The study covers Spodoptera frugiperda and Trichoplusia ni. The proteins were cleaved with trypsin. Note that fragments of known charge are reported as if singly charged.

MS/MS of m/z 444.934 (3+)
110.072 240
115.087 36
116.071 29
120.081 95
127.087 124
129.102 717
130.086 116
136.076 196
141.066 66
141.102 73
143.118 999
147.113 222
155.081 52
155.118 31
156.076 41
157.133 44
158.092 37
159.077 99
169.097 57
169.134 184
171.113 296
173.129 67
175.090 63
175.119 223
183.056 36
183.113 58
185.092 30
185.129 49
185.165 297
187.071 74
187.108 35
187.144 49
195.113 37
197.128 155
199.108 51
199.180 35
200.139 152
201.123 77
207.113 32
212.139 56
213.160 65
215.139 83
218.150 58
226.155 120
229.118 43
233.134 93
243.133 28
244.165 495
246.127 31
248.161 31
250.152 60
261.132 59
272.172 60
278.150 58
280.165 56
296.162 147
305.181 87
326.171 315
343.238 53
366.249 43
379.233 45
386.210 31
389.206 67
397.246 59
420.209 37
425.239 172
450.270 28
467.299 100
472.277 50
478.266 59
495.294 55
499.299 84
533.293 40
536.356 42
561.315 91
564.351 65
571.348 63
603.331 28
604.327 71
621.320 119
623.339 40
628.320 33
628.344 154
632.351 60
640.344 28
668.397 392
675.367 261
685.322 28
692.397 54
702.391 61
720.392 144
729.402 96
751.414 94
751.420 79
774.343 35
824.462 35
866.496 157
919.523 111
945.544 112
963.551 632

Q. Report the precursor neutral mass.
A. Evaluating 3 × (m/z − 1.00728) gives 1331.780 Da.

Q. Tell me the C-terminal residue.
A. The residue is lysine (K).

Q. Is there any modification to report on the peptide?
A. No modifications to list.

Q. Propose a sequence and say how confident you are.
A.
  AVAKPPTPVEVPK: high, 99%

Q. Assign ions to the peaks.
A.
m/z 129.102: y1-H2O
m/z 130.086: y1-NH3
m/z 143.118: a2
m/z 147.113: y1
m/z 171.113: b2
m/z 226.155: y2-H2O
m/z 244.165: y2
m/z 278.150: internal-PPT-H2O
m/z 296.162: internal-PPT
m/z 326.171: internal-PVE
m/z 343.238: y3
m/z 425.239: y8-NH3²⁺
m/z 450.270: b5-NH3
m/z 467.299: b5
m/z 472.277: y4
m/z 536.356: a6
m/z 564.351: b6
m/z 571.348: y5
m/z 621.320: internal-PPTPVE
m/z 623.339: internal-PTPVEV
m/z 668.397: y6
m/z 866.496: y8
m/z 945.544: y9-H2O
m/z 963.551: y9

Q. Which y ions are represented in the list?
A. y1, y2, y3, y4, y5, y6, y8 and y9.

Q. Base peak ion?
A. Ion: a2. m/z: 143.118. Corresponds to the first 2 residues (AV), charge 1+, minus CO.

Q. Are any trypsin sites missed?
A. Zero missed sites.